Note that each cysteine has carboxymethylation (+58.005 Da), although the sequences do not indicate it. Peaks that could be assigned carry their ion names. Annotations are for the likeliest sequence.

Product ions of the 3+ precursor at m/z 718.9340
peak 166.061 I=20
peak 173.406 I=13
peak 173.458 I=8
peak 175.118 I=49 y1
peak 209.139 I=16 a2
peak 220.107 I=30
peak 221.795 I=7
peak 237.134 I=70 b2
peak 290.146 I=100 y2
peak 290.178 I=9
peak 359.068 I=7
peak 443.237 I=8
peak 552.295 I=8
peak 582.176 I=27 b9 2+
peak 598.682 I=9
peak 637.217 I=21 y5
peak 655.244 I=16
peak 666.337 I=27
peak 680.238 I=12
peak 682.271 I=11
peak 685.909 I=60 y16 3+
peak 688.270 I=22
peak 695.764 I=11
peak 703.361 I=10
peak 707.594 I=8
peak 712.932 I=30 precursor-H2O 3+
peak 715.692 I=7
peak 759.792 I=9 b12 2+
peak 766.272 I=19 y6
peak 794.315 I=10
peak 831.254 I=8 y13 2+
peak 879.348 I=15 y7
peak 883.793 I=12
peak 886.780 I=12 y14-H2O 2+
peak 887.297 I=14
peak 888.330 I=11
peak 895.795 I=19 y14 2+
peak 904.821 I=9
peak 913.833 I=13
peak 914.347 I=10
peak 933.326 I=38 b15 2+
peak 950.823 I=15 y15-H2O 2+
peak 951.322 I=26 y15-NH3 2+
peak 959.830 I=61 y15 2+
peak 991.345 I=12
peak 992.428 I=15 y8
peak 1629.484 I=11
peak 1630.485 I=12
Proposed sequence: VHKECCHGDLLECADDR with a calcium ion in place of two protons (+37.947 Da) (unlocalised)
Reliability: highly likely, 90%
Close rivals: none
Taxon: Bos taurus
Observed mass: 2153.780 Da

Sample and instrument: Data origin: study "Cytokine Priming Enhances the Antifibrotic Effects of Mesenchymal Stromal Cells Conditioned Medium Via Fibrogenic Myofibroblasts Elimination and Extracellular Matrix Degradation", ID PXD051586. The sample is from Homo sapiens. Experimental condition: strain: adipose-derived mesenchymal stromal cells; material: conditioned medium; treatment: none (resting); extract: proteins retained on 3 kDa filter. Protein cleavage by trypsin. Note that the instrument was Orbitrap Fusion.